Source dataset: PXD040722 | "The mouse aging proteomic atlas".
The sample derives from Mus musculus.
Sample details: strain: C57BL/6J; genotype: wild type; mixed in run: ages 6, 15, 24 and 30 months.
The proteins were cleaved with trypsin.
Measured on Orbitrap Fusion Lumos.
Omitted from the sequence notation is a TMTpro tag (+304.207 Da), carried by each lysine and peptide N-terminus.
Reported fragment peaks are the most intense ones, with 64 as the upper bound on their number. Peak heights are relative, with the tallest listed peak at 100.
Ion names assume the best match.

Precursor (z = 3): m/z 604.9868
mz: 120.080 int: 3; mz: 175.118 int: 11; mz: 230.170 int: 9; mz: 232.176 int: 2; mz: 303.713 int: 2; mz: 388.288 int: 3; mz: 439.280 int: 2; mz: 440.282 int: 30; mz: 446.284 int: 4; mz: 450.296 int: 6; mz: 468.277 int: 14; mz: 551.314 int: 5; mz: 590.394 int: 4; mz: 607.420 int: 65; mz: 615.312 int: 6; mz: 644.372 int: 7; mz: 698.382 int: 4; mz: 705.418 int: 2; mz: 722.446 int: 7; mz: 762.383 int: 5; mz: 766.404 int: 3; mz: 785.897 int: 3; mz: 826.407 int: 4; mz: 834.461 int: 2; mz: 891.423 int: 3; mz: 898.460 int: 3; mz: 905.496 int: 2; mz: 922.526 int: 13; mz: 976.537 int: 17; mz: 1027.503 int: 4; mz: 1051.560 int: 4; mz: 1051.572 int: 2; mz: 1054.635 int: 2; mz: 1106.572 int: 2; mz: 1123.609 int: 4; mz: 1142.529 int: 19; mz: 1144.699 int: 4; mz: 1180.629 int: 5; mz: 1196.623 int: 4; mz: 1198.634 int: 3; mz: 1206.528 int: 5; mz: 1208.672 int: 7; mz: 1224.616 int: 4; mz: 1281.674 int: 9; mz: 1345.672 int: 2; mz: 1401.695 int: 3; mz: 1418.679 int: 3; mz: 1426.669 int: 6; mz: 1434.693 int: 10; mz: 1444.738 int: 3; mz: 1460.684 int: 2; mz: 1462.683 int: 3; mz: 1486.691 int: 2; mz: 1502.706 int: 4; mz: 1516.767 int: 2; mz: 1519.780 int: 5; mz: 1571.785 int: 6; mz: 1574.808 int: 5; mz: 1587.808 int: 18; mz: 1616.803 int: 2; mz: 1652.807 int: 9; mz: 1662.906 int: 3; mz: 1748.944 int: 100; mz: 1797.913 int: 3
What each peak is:
120.080  immonium F
175.118  y1
440.282  a1
468.277  b1
551.314  b2-CH4SO
590.394  y2-NH3
607.420  y2
615.312  b2
698.382  b3-CH4SO
705.418  y3-NH3
722.446  y3
762.383  b3
834.461  y4-NH3
891.423  b4
898.460  b5-CH4SO
905.496  y5-NH3
922.526  y5
1027.503  b6-CH4SO
1051.572  y6
1142.529  b7-CH4SO
1180.629  y7-H2O
1198.634  y7
1206.528  b7
1281.674  y8-CH4SO
1345.672  y8
Best hit: YM[Oxidation]FEAEDKR
Assignment confidence: 0.99
Modifications: oxidation on M2 | Molecular formula: C68[13C]14H127N15[15N]4O24S | Precursor mass error: +0.7 ppm | Intensity explained: 45% | Backbone bonds with an ion: 7 of 8 | Protein: Titin (Ttn, A2ASS6) | Species: Mus musculus | Measured neutral mass: 1811.939 Da | Order not fixed by the main ion series: A5-E6